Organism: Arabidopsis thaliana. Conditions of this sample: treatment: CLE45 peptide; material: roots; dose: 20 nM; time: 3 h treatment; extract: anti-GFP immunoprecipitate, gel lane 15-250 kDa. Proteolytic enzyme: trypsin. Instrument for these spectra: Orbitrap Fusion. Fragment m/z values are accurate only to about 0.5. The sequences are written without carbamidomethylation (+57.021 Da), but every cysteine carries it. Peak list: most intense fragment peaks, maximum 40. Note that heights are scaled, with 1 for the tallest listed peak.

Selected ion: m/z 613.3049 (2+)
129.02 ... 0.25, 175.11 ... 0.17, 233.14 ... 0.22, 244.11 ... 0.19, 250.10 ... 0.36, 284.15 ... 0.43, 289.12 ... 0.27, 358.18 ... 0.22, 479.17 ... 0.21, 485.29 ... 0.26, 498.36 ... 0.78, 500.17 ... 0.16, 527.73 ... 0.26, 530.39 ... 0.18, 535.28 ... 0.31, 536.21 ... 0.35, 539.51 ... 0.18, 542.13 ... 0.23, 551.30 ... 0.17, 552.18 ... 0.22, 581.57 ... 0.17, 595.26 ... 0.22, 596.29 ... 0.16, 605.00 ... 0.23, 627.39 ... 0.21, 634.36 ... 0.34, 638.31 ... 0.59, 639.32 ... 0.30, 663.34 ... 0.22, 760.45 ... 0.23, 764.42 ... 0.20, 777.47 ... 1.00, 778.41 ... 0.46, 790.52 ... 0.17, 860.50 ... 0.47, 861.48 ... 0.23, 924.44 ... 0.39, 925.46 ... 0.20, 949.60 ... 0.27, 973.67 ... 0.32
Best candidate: TSLM[Oxidation]NQFVNR
Match confidence: confident
Monoisotopic mass: 1224.5921 Da
Mass error: +2.6 ppm
Intensity explained: 31%
Bond coverage: 6 of 9
Measured neutral mass: 1224.595 Da
Residues the ladder does not order: T1-L3, F7-V8
Peaks accounted for: 175.11: y1; 284.15: b3-H2O; 289.12: y2; 535.28: y4; 663.34: y5; 760.45: y6-NH3; 777.47: y6; 778.41: y6 isotope; 924.44: y7; 925.46: y7 isotope